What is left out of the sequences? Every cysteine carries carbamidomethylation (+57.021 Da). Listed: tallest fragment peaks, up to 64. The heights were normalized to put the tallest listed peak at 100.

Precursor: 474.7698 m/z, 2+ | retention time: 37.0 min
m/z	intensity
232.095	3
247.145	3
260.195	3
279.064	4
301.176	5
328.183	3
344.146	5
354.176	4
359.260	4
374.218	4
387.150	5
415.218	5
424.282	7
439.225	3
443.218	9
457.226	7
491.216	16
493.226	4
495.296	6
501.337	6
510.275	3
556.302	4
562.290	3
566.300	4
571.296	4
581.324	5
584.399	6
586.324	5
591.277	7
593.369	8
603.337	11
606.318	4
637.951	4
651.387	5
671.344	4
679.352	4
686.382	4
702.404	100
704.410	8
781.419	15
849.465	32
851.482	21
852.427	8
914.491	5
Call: VFVEDVLK - 0.90
Modified residues: none
Formula: C45H73N9O13
Calculated mass: 947.5328 Da
Mass error: -8.1 ppm
Intensity explained: 49%
Taxon: Flavobacterium johnsoniae
Precursor neutral mass: 947.525 Da
Fragment ions:
232.095	3	none
247.145	3	b2
260.195	3	y2
279.064	4	none
301.176	5	none
328.183	3	int. DVL
344.146	5	int. VED
354.176	4	none
359.260	4	y3
374.218	4	none
387.150	5	none
415.218	5	none
424.282	7	none
439.225	3	none
443.218	9	none
457.226	7	int. EDVL
491.216	16	int. FVED
493.226	4	none
495.296	6	none
501.337	6	none
510.275	3	none
556.302	4	none
562.290	3	none
566.300	4	none
571.296	4	none
581.324	5	none
584.399	6	none
586.324	5	none
591.277	7	none
593.369	8	none
603.337	11	y5
606.318	4	none
637.951	4	none
651.387	5	none
671.344	4	b6-H2O
679.352	4	none
686.382	4	none
702.404	100	y6
704.410	8	none
781.419	15	none
849.465	32	y7
851.482	21	none
852.427	8	none
914.491	5	none

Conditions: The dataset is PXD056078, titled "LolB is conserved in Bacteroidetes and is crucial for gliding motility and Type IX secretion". Taxonomy: Flavobacterium johnsoniae. Digestion: trypsin. Measurements were performed with timsTOF Pro as the instrument.